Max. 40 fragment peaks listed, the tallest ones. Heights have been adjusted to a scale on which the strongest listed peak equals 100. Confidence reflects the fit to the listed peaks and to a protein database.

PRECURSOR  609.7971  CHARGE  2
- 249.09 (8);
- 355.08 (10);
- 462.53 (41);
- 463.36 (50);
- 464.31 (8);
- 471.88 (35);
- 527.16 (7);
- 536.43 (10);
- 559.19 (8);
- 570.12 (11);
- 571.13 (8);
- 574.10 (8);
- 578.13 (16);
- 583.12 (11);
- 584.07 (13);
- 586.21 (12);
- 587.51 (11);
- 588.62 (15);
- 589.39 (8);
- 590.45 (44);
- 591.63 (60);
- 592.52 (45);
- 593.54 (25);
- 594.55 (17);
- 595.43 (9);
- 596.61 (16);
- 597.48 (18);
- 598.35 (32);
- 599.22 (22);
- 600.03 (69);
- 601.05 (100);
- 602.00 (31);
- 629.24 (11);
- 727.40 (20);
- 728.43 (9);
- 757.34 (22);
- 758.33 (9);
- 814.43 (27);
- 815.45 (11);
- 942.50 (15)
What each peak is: 249.09 -> a2 | 471.88 -> y8^2+ | 527.16 -> y9-H2O^2+ | 536.43 -> y9^2+ | 590.45 -> y5 | 601.05 -> parent-H2O^2+ | 629.24 -> b5 | 727.40 -> y6 | 728.43 -> y6 isotope | 757.34 -> b6 | 758.33 -> b6 isotope | 814.43 -> y7 | 815.45 -> y7 isotope | 942.50 -> y8
Likeliest peptide: FEQSHQSLSR
Chance of being right: 0.99
Molecular formula: C51H79N17O18; Theoretical neutral mass: 1217.5789 Da; Explained intensity: 36%; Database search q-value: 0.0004; From protein: Ribosome-recycling factor (frr, P66740); Precursor neutral mass: 1217.580 Da; Stretches of unproven order: S7-R10

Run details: The study covers Streptococcus agalactiae FSL S3-026 and Streptococcus dysgalactiae subsp. equisimilis SK1249. The study examines how the multidomain architecture of the Streptococcus dysgalactiae phage endolysin PlySK1249 (amidase, LysM binding and CHAP endopeptidase domains) contributes to lysis and how host cell wall proteases cleave it. LC-MS/MS was used for three purposes: peptidoglycan digests from the full enzyme and truncated constructs, gel bands of proteolysed endolysin, and size-exclusion fractions of a cell wall protein extract, to identify the proteases. Proteins were cut into peptides with trypsin. MS2 resolution: low (0.5 m/z tolerance).